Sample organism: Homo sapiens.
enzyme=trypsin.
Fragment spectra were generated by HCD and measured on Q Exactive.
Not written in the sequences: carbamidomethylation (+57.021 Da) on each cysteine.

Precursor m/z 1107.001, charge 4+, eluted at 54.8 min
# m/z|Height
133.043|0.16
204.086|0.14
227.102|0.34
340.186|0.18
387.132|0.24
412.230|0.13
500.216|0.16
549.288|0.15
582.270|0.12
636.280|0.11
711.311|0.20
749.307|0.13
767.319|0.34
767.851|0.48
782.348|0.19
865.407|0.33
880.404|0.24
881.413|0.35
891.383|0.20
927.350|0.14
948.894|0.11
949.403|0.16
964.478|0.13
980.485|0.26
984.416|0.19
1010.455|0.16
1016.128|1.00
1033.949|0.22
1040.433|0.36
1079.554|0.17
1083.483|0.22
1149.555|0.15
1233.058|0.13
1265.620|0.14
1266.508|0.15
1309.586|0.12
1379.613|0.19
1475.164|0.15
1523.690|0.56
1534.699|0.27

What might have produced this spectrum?
ISCQFMLCPELPPNCIEAVVVADSCPQCGQVGCVHAGHK
Conf.: 0.99

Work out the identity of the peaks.
1016.128 y28^3 | 1523.690 y28^2 | 767.851 y14^2 | 1040.433 b8 | 227.102 internal PE | 767.319 b6 | 865.407 y8 | 1534.699 y14 | 880.404 b7 | 387.132 internal CPE | 1033.949 y19^2 | 1083.483 y20^2 | 891.383 y16^2 | 711.311 internal PPNCIE | 984.416 y18^2 | 1379.613 b11 | 340.186 internal PEL | 500.216 internal LCPE | 133.043 imm C(cam) | 949.403 y17^2 iso1 | 549.288 y5 | 1475.164 y27^2 | 1149.555 y11 | 964.478 y9 | 412.230 y4 | 749.307 b6-18 | 1233.058 y23^2 | 1309.586 y12 | 582.270 internal PPNCI | 636.280 b5 | 948.894 y17^2

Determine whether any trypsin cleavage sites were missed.
Missed cleavages: none.